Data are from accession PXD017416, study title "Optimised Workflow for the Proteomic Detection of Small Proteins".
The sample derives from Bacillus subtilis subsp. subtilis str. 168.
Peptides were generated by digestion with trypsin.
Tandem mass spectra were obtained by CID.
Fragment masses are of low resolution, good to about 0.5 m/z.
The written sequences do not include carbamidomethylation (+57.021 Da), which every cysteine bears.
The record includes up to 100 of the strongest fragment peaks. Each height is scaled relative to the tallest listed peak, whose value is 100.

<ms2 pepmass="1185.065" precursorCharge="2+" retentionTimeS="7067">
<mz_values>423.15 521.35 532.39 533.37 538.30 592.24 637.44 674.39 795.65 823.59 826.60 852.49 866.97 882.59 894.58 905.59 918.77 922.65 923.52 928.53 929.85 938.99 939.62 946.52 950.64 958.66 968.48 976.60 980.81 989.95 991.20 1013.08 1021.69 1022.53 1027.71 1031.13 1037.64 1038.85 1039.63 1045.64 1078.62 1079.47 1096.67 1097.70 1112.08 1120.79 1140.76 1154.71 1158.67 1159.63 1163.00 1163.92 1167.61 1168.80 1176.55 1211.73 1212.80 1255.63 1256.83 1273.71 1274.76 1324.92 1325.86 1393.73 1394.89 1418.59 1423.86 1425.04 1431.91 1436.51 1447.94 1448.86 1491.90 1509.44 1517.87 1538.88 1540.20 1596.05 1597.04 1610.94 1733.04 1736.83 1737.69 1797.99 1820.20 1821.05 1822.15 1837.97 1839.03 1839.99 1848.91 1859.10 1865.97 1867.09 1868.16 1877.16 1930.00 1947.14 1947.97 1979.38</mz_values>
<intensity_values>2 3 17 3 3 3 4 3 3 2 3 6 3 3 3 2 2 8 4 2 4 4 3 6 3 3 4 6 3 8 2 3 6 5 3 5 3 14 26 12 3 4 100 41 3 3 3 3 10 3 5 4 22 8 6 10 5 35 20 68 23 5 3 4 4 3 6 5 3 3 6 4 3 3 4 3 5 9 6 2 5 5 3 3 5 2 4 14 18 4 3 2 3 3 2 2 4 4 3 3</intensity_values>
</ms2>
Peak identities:
m/z 1096.67: y10
m/z 1273.71: b12
m/z 1097.70: y10 M+1
m/z 1255.63: b12-H2O
m/z 1274.76: b12 M+1
m/z 532.39: b5-H2O
m/z 1045.64: b10
m/z 1158.67: b11
m/z 1211.73: y11
m/z 1596.05: y15
m/z 989.95: y19++
m/z 852.49: y8
m/z 1423.86: y13
m/z 1597.04: y15 M+1
m/z 946.52: b9
m/z 1212.80: y11 M+1
m/z 1733.04: y16
m/z 1425.04: y13 M+1
m/z 1324.92: y12
m/z 637.44: b6
m/z 1517.87: b14
m/z 1538.88: y14
m/z 1078.62: y10-H2O
m/z 1159.63: b11 M+1
m/z 795.65: y7
m/z 1325.86: y12 M+1
m/z 521.35: y4-NH3
m/z 1120.79: y21++
m/z 538.30: y4
m/z 928.53: b9-H2O
m/z 1859.10: y18-H2O
m/z 1877.16: y18
Assignment: EYVTGSHGDVLDPFGGSIDIYK
Confidence: 50%
Other possibilities: EYVTGSHGDVIDPFGGSIDIYK, probability 50%
Precursor neutral mass: 2368.115 Da